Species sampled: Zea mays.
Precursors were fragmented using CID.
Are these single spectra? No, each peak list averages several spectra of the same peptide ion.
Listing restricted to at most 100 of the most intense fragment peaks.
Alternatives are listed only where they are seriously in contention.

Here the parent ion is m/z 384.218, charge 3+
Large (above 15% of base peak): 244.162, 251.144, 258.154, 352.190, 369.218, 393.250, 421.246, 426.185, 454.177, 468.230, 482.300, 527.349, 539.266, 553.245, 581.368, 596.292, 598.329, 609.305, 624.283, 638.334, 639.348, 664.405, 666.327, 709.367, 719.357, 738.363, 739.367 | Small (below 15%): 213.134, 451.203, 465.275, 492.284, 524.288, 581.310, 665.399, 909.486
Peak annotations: 244.162 -> y2; 527.349 -> y5; 596.292 -> a7; 624.283 -> b7; 664.405 -> y6; 665.399 -> y6 M+1; 719.357 -> b8-18; 909.486 -> y9
Shortlist: {"GIAGGMHIGLPK": "90%"}
Matched intensity: 23%
Cleavages seen: 4 of 11
Stretches of unproven order: G1-A3, G4-M6, I8-L10, P11-K12